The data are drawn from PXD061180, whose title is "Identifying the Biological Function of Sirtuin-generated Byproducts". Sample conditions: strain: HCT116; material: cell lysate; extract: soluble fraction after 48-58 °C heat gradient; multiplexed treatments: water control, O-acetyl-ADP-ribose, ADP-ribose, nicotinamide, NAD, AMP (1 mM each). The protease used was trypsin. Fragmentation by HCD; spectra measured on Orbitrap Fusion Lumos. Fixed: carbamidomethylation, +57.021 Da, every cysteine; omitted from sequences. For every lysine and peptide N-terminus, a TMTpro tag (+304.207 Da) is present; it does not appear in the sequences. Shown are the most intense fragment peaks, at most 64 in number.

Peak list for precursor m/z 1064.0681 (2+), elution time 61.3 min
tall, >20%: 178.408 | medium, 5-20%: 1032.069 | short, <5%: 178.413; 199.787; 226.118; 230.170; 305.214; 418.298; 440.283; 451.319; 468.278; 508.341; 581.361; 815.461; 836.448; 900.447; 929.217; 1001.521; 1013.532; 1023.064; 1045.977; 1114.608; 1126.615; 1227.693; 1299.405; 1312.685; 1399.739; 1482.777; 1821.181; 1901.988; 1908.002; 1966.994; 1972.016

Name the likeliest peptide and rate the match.
YLM(+15.99)GDLLGEGSYGK, 0.99

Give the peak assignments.
451.319 y1; 508.341 y2; 815.461 y5; 1001.521 y7; 1114.608 y8; 1227.693 y9; 1399.739 y11; 468.278 b1; 581.361 b2; 900.447 b5; 1013.532 b6; 1126.615 b7; 1312.685 b9; 1482.777 y12-CH4SO; 836.448 b5-CH4SO; 440.283 a1; 1032.069 precursor-CH4SO²⁺; 305.214 tag ion

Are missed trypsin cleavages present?
No missed cleavages.